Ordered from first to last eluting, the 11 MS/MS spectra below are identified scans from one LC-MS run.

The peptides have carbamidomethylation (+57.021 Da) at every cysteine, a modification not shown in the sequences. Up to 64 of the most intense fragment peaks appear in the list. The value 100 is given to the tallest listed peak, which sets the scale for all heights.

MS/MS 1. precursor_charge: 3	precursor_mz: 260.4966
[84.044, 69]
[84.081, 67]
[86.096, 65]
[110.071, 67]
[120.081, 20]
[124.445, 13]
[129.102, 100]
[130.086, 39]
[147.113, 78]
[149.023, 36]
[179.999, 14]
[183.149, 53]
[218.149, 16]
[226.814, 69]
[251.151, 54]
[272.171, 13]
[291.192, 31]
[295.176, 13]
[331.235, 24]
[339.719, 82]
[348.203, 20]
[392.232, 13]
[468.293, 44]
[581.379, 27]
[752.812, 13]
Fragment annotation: 84.081 [imm K-NH3]; 86.096 [imm L/I]; 110.071 [imm H]; 129.102 [y1-H2O]; 130.086 [y1-NH3]; 147.113 [y1]; 218.149 [y2]; 226.814 [y6³⁺]; 251.151 [LH internal]; 291.192 [y5²⁺]; 331.235 [y3]; 339.719 [y6²⁺]; 348.203 [PLH internal]; 468.293 [y4]; 581.379 [y5]
Top hit: TPLHLAK 99%
Molecular formula: C36H62N10O9
Calculated monoisotopic mass: 778.4701 Da

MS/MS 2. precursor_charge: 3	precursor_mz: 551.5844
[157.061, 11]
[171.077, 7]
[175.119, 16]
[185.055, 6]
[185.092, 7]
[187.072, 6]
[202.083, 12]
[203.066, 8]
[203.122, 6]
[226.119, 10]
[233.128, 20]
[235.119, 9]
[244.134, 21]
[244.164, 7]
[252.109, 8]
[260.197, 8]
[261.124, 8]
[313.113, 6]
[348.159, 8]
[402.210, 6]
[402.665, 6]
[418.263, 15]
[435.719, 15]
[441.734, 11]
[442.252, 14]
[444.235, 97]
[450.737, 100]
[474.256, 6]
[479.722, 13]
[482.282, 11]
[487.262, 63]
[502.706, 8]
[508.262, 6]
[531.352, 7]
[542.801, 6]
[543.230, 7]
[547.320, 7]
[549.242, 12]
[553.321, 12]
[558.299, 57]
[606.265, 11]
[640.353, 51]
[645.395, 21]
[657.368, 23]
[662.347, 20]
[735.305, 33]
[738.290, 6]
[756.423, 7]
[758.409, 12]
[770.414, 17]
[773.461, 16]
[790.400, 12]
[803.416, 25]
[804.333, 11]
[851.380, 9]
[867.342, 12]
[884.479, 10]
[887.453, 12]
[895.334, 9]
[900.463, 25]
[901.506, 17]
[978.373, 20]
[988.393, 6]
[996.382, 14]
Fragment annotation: 175.119 [y1]; 244.134 [y4²⁺]; 487.262 [y4]; 549.242 [b4]; 558.299 [y5]; 606.265 [b5]; 657.368 [y6]; 735.305 [b6]; 758.409 [y7]; 867.342 [a7]; 895.334 [b7]; 978.373 [b8-H2O]; 996.382 [b8]
Top hit: RNYDGECTVAPTNR 99%
Molecular formula: C66H105N23O25S
Calculated monoisotopic mass: 1651.7373 Da
Probably mixed in: SNQQNLGTIK (2+, m/z 551.80): 202.083 [b2]; 260.197 [y2]; 418.263 [y4]; 531.352 [y5]; 645.395 [y6]; 901.506 [y8]

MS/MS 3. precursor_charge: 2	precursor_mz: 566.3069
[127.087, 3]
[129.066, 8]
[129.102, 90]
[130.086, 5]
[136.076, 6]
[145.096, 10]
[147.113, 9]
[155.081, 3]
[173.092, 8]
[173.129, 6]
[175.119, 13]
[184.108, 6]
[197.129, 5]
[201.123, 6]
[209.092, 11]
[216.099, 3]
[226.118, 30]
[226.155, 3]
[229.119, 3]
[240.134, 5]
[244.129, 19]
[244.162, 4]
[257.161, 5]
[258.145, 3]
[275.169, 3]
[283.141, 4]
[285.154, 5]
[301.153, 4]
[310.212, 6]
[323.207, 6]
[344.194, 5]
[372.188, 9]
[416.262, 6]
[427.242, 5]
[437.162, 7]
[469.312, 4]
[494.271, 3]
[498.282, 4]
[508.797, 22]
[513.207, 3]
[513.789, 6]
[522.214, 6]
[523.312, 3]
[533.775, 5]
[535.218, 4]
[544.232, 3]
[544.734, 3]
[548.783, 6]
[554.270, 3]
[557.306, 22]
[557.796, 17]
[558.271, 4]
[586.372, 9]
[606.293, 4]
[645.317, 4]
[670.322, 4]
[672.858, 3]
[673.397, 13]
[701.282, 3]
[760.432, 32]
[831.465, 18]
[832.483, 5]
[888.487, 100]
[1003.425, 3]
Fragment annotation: 129.066 [GA internal]; 175.119 [y1]; 216.099 [GAS internal]; 226.118 [b2-H2O]; 240.134 [SGL-H2O internal]; 244.129 [b2]; 257.161 [KGA internal]; 258.145 [SGL internal]; 283.141 [b3-H2O]; 301.153 [b3]; 344.194 [a4]; 372.188 [b4]; 416.262 [y3]; 508.797 [y10²⁺]; 557.306 [p-H2O²⁺]; 557.796 [p-NH3²⁺]; 586.372 [y5]; 673.397 [y6]; 760.432 [y7]; 831.465 [y8]; 888.487 [y9]
Top hit: DKGASSGLLQR 99%
Molecular formula: C46H82N16O17
Calculated monoisotopic mass: 1130.6044 Da

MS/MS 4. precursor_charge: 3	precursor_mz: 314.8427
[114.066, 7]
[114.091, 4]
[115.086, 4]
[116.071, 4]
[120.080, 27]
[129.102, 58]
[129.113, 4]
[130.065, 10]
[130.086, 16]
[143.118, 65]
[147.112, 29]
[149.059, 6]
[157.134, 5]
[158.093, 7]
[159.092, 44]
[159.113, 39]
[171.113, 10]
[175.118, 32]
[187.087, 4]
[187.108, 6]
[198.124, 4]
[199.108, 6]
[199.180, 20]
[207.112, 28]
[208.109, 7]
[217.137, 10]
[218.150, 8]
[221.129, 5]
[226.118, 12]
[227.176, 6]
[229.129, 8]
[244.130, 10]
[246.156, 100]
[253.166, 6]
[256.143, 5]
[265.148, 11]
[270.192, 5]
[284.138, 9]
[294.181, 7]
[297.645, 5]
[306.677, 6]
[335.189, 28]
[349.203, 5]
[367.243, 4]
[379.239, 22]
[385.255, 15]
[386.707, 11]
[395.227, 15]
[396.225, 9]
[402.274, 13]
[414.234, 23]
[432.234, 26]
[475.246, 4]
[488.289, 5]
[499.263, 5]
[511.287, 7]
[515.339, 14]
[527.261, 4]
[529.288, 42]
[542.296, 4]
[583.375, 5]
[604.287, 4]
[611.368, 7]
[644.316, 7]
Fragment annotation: 129.113 [imm R]; 143.118 [a2]; 158.093 [y1-NH3]; 159.092 [imm W]; 171.113 [b2]; 175.118 [y1]; 199.108 [b4-NH3²⁺]; 208.109 [y3-NH3²⁺]; 229.129 [y2-NH3]; 244.130 [KD internal]; 246.156 [y2]; 256.143 [PW-CO internal]; 265.148 [y4²⁺]; 284.138 [PW internal]; 386.707 [y6²⁺]; 396.225 [b4-H2O]; 414.234 [b4]; 432.234 [y3]; 511.287 [b5]; 527.261 [KDPW internal]; 529.288 [y4]; 644.316 [y5]
Top hit: GLKDPWAR 99%
Molecular formula: C43H67N13O11
Calculated monoisotopic mass: 941.5083 Da

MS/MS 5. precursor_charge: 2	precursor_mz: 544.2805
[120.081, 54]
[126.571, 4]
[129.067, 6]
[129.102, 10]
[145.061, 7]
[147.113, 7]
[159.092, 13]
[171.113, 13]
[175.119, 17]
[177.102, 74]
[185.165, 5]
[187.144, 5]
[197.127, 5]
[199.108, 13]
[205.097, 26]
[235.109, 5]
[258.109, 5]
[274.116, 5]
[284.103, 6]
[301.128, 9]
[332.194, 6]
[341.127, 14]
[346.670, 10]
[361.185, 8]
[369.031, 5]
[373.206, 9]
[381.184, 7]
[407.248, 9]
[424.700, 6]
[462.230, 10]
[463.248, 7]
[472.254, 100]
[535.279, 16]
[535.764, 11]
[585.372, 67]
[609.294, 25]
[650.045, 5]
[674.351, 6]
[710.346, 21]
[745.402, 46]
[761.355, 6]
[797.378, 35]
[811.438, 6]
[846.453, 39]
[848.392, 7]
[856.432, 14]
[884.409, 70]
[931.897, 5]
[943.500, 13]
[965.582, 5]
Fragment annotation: 145.061 [b2]; 175.119 [y1]; 373.206 [y6²⁺]; 463.248 [y8-H2O²⁺]; 472.254 [y8²⁺]; 535.279 [p-H2O²⁺]; 535.764 [p-NH3²⁺]; 585.372 [y5]; 745.402 [y6]; 846.453 [y7]; 943.500 [y8]
Top hit: GSPTCPSLLR 99%
Molecular formula: C45H78N14O15S
Calculated monoisotopic mass: 1086.5492 Da
Probably mixed in: GFSSTFTGER (2+, m/z 544.75): 205.097 [b2]; 361.185 [y3]; 462.230 [y4]; 710.346 [y6]; 797.378 [y7]; 884.409 [y8]

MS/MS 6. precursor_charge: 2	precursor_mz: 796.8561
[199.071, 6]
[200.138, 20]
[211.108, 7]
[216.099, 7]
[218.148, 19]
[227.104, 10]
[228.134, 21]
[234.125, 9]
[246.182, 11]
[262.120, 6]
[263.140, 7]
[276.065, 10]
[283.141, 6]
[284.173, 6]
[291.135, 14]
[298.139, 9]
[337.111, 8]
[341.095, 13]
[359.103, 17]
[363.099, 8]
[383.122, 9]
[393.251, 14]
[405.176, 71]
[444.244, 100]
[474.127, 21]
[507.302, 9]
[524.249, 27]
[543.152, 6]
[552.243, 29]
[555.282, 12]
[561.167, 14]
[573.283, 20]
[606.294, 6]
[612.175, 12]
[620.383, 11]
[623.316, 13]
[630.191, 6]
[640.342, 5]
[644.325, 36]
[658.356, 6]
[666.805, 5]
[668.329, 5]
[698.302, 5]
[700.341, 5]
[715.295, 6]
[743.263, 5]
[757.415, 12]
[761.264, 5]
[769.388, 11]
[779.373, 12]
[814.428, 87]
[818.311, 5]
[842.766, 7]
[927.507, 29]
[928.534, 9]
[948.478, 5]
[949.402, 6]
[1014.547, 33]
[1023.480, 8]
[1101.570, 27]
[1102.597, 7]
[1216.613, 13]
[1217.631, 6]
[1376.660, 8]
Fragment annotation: 199.071 [b2-H2O]; 200.138 [y2-H2O]; 218.148 [y2]; 227.104 [EP internal]; 276.065 [CD internal]; 298.139 [AEP internal]; 359.103 [b3-H2O]; 363.099 [SCD internal]; 444.244 [y4]; 474.127 [b4-H2O]; 555.282 [y5-H2O]; 561.167 [b5-H2O]; 573.283 [y5]; 644.325 [y6]; 757.415 [y7]; 761.264 [b7-H2O]; 814.428 [y8]; 818.311 [b8-H2O]; 927.507 [y9]; 949.402 [b9]; 1014.547 [y10]; 1101.570 [y11]; 1216.613 [y12]; 1376.660 [y13]
Top hit: ESCDSSLGLAEPEAK 99%
Molecular formula: C64H105N17O28S
Calculated monoisotopic mass: 1591.7036 Da

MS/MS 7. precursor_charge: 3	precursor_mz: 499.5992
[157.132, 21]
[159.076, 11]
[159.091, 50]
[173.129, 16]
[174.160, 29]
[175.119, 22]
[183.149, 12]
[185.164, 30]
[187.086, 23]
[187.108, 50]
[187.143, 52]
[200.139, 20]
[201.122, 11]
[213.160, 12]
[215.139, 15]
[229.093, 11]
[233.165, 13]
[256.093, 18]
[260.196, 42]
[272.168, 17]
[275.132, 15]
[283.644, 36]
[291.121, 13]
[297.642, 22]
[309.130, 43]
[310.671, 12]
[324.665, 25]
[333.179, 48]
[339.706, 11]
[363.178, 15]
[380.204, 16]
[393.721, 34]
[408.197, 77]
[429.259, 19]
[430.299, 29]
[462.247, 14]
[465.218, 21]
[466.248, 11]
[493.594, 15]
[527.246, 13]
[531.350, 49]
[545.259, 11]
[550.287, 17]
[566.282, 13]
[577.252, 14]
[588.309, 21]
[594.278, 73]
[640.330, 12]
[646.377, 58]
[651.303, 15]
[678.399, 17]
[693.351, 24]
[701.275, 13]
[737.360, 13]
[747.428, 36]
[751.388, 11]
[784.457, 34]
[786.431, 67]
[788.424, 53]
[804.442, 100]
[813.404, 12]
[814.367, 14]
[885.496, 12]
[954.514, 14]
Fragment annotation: 159.076 [GT internal]; 159.091 [imm W]; 187.143 [y3²⁺]; 260.196 [y2]; 291.121 [b3-H2O]; 297.642 [b5²⁺]; 309.130 [b3]; 380.204 [a4]; 393.721 [y8-H2O²⁺]; 408.197 [b4]; 430.299 [y4]; 493.594 [p-H2O³⁺]; 531.350 [y5]; 566.282 [a5]; 577.252 [b5-NH3]; 594.278 [b5]; 646.377 [y6]; 693.351 [b6]; 747.428 [y7]; 786.431 [y8-H2O]; 804.442 [y8]; 885.496 [y9-H2O]
Top hit: GNHVWVGTDTGILK 99%
Molecular formula: C67H105N19O20
Calculated monoisotopic mass: 1495.7783 Da

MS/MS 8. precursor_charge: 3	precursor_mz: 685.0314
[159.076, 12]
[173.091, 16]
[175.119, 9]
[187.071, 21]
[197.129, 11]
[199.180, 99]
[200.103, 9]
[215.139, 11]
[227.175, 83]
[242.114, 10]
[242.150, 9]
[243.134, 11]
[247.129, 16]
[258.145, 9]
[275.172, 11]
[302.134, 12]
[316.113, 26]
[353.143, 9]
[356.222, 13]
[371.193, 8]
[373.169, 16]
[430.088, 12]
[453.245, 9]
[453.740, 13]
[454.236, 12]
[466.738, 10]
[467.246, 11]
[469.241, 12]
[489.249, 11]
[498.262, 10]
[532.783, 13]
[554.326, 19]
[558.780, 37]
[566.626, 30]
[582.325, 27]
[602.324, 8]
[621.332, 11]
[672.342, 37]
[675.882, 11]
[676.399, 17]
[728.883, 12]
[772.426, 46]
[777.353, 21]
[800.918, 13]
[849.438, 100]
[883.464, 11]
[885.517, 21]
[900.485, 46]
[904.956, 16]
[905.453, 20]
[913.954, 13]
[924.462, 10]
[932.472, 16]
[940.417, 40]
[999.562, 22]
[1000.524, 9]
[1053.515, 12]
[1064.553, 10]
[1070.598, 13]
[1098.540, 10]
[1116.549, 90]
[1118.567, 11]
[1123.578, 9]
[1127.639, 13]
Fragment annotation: 199.180 [a2]; 215.139 [LE-CO internal]; 227.175 [b2]; 242.114 [PGS internal]; 243.134 [LE internal]; 258.145 [y2-NH3]; 275.172 [y2]; 302.134 [y5-NH3²⁺]; 356.222 [b3]; 466.738 [y8²⁺]; 469.241 [PGSLGG internal]; 558.780 [y10²⁺]; 566.626 [y17³⁺]; 672.342 [y13²⁺]; 728.883 [y14²⁺]; 800.918 [y16²⁺]; 849.438 [y17²⁺]; 904.956 [y18-H2O²⁺]; 905.453 [y18-NH3²⁺]; 913.954 [y18²⁺]; 932.472 [y8]; 1098.540 [y10-H2O]; 1116.549 [y10]
Top hit: LLEPGSLGGIPSPSKSEEQK 90%
Molecular formula: C89H149N23O32
Calculated monoisotopic mass: 2052.0739 Da

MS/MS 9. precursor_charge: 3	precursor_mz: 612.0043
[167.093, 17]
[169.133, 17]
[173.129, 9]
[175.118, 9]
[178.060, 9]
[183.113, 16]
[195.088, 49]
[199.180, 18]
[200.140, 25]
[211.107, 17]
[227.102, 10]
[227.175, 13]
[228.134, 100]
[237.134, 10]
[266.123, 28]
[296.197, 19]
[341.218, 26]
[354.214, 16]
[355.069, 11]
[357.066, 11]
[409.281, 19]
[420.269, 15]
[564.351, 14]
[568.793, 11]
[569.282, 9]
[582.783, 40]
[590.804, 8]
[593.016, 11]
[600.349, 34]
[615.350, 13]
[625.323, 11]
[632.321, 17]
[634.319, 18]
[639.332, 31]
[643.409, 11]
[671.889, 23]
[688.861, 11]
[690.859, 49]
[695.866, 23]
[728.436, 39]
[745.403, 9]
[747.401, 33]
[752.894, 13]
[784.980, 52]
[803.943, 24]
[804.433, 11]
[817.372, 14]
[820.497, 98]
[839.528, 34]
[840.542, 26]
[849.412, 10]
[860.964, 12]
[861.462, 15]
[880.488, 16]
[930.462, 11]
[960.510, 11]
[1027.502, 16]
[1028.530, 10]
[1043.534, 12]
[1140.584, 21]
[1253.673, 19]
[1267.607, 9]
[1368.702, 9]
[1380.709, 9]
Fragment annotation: 200.140 [a2]; 211.107 [b2-NH3]; 228.134 [b2]; 341.218 [b3]; 354.214 [y3]; 564.351 [y5]; 590.804 [y10²⁺]; 634.319 [y11²⁺]; 690.859 [y12²⁺]; 747.401 [y13²⁺]; 803.943 [y14²⁺]; 860.964 [y15²⁺]; 861.462 [y15²⁺ M+1]; 1380.709 [y12]
Top hit: INIILSETDRDPLHVV 99%
Molecular formula: C81H136N22O26
Calculated monoisotopic mass: 1832.9996 Da

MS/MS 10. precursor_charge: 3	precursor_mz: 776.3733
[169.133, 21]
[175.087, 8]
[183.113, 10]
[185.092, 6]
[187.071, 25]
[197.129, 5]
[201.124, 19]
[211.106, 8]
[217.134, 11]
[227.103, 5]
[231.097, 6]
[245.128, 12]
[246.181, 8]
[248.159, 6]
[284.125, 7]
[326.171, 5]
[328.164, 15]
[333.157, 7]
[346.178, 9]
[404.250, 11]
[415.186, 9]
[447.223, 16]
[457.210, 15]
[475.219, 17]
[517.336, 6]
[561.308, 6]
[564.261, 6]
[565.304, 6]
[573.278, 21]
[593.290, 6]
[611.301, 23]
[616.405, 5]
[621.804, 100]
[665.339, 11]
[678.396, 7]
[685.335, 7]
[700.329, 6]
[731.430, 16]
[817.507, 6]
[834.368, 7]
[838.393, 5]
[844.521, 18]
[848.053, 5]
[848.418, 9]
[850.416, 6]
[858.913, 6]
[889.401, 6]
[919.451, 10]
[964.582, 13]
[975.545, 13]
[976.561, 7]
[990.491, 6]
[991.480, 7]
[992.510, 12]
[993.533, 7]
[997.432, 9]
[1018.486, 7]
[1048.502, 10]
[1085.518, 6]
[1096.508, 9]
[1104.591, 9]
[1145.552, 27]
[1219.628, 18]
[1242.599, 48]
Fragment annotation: 201.124 [a2]; 211.106 [b2-H2O]; 246.181 [y2]; 284.125 [GEP internal]; 326.171 [EPV internal]; 328.164 [PFT-H2O internal]; 346.178 [PFT internal]; 415.186 [b4]; 475.219 [PFTE internal]; 573.278 [y9²⁺]; 593.290 [b6-H2O]; 611.301 [b6]; 621.804 [y10²⁺]; 858.913 [y14²⁺]; 919.451 [y7]; 1048.502 [y8]; 1085.518 [b10]; 1145.552 [y9]; 1242.599 [y10]
Top hit: EVGEPVPFTEPPESFEFYVK 90%
Molecular formula: C111H155N21O34
Calculated monoisotopic mass: 2326.1045 Da

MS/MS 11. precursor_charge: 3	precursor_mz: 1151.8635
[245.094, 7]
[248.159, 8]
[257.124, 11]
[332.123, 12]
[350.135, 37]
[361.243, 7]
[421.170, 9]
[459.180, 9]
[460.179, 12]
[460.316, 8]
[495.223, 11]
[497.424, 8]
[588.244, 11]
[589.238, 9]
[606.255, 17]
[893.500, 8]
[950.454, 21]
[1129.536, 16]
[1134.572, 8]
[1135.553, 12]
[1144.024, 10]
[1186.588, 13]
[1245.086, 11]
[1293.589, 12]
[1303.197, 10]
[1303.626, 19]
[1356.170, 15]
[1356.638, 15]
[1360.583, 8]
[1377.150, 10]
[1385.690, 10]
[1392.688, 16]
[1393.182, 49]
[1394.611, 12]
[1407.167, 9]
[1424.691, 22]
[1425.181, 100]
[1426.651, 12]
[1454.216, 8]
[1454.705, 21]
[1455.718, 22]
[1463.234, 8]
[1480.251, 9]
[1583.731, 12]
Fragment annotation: 248.159 [y2]; 257.124 [AGQ internal]; 332.123 [b3-H2O]; 350.135 [b3]; 361.243 [y3]; 421.170 [b4]; 460.179 [b5-H2O]; 460.316 [y4]; 495.223 [M[+15.9949]SFI internal]; 588.244 [b6-H2O]; 606.255 [b6]; 1293.589 [b12-NH3]; 1424.691 [y23²⁺]; 1454.705 [y12]; 1455.718 [y12 M+1]; 1583.731 [y13]
Top hit: FSDAGQPM[+15.9949]SFILEFHFEPNEYFTNEVLTK 90%
Molecular formula: C160H225N35O49S
Calculated monoisotopic mass: 3452.5911 Da

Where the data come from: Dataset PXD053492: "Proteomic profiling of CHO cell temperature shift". The biological material was derived from Cricetulus griseus. Recorded for this sample: strain: CHO-K1 (monoclonal antibody producing); material: cells; medium: SFM-II; treatment: 37 °C (no shift). Cleavage enzyme: trypsin. Peptides were fragmented with HCD and the spectra were recorded on Orbitrap Eclipse.